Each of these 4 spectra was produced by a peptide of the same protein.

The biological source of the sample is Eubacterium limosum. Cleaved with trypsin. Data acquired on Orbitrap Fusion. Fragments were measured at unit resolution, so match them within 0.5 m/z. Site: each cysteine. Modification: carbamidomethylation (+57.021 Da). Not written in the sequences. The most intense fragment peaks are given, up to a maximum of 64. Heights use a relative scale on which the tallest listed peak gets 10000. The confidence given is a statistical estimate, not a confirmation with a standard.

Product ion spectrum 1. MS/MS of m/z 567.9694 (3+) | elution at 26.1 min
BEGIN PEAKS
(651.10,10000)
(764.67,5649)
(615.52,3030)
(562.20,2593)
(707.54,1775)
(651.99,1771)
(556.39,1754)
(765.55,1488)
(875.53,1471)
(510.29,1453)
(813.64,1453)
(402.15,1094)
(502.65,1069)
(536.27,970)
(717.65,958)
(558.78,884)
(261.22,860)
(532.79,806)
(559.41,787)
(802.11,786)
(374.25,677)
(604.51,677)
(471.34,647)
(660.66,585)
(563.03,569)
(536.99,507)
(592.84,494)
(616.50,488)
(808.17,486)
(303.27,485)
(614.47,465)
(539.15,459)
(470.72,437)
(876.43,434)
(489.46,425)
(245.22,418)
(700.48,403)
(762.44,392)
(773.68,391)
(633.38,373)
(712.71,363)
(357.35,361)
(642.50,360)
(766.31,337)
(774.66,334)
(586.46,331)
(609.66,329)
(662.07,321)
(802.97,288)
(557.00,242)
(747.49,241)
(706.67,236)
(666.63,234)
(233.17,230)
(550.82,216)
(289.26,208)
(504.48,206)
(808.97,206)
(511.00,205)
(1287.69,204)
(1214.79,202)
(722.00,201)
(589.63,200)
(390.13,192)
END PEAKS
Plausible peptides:
1. SSNIALIHYVDGEKR [0.99]
Identified fragments: 245.22 (y4²⁺); 261.22 (a3); 289.26 (b3); 303.27 (y2); 402.15 (b4); 471.34 (y4-H2O); 489.46 (y4); 502.65 (y8²⁺); 510.29 (y13³⁺ or b14³⁺); 558.78 (y9²⁺); 562.20 (p-H2O³⁺); 615.52 (y10²⁺); 651.10 (y11²⁺); 700.48 (b13²⁺); 707.54 (y12²⁺); 764.67 (y13²⁺ or b14²⁺); 808.17 (y14²⁺)

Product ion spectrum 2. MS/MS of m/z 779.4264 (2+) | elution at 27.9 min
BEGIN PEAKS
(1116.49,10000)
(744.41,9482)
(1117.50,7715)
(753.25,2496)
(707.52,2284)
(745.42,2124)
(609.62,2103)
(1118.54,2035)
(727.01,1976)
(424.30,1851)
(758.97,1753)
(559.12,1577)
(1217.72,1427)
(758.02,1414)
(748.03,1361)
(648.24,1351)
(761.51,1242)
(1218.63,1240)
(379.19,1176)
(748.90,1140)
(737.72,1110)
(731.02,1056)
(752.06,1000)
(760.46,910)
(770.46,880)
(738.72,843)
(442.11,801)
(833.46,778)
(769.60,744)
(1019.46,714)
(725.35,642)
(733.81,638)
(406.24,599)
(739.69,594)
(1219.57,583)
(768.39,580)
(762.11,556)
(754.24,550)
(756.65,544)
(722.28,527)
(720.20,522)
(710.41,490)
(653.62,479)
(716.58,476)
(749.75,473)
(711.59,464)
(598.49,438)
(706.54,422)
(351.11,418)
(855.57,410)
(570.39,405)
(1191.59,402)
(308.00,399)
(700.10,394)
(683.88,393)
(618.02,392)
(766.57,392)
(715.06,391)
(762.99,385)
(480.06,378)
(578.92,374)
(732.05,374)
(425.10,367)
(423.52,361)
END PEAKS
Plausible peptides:
1. SGPVTPWGKPALGYK [0.99]
Identified fragments: 424.30 (b5-H2O); 442.11 (b5); 480.06 (y4); 559.12 (y10²⁺); 609.62 (y11²⁺); 648.24 (y6); 707.52 (y13²⁺); 725.35 (b7); 727.01 (y14-H2O²⁺); 770.46 (p-H2O²⁺); 833.46 (y8); 1019.46 (y9); 1116.49 (y10); 1117.50 (y10 isotope); 1191.59 (b12); 1217.72 (y11); 1218.63 (y11 isotope)

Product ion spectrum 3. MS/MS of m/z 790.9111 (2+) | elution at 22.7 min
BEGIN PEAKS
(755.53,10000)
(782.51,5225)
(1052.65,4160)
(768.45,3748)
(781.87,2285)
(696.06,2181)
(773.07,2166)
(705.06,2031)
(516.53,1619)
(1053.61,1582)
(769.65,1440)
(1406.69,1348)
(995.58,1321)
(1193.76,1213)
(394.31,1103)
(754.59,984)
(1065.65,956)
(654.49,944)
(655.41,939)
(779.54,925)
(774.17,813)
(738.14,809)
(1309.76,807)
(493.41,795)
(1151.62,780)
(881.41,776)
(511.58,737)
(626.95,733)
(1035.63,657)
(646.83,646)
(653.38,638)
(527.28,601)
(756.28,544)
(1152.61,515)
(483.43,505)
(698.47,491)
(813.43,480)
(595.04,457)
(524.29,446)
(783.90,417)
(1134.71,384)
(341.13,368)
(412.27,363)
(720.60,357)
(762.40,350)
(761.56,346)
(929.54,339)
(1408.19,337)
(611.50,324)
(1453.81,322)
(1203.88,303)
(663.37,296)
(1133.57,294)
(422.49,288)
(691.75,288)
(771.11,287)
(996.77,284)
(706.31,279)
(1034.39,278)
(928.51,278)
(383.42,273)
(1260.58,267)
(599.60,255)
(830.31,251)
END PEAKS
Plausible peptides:
1. ATVGTVGNLDHQNVR [0.99]
Identified fragments: 412.27 (b5-H2O); 516.53 (y4); 626.95 (y11²⁺); 653.38 (y5); 654.49 (b13²⁺); 696.06 (y13-H2O²⁺); 705.06 (y13²⁺); 755.53 (y14²⁺); 768.45 (y6); 769.65 (y6 isotope); 781.87 (p-H2O²⁺); 813.43 (b9); 928.51 (b10); 995.58 (y8); 996.77 (y8 isotope); 1035.63 (y9-NH3); 1052.65 (y9); 1053.61 (y9 isotope); 1065.65 (b11); 1133.57 (y10-H2O); 1134.71 (y10-NH3); 1151.62 (y10); 1152.61 (y10 isotope); 1193.76 (b12); 1309.76 (y12); 1406.69 (b14)

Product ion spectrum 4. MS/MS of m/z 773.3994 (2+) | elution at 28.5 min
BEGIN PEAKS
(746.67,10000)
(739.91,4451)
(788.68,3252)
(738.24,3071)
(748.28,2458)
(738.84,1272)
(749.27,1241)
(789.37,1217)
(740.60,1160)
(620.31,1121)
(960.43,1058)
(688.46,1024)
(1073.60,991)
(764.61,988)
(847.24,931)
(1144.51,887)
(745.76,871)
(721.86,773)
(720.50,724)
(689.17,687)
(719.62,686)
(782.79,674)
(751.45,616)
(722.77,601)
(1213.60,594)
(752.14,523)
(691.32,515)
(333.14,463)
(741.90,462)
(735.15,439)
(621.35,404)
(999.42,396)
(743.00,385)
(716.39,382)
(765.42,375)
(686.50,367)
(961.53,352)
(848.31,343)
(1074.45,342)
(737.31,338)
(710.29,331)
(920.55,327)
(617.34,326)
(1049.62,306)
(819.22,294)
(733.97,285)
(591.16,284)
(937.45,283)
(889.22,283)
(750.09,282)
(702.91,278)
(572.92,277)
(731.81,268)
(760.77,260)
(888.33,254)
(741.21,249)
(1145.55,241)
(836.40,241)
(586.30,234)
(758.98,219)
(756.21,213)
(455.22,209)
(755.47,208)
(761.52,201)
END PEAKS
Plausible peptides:
1. SSNIALIHYVDGEK [0.99]
Identified fragments: 333.14 (y3); 455.22 (b5-H2O); 586.30 (b6); 620.31 (y11-H2O²⁺); 710.29 (y6); 764.61 (p-H2O²⁺); 836.40 (b8); 847.24 (y7); 848.31 (y7 isotope); 960.43 (y8); 961.53 (y8 isotope); 999.42 (b9); 1073.60 (y9); 1074.45 (y9 isotope); 1144.51 (y10); 1145.55 (y10 isotope); 1213.60 (b11)

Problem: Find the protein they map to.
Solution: Large ribosomal subunit protein uL2 (rplB, A0AAC9W2M6).

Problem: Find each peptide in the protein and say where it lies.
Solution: SSNIALIHYVDGEK (88-101), SSNIALIHYVDGEKR (88-102), ATVGTVGNLDHQNVR (190-204), SGPVTPWGKPALGYK (244-258).

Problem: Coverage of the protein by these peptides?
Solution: They cover 45 of 277 residues (16%).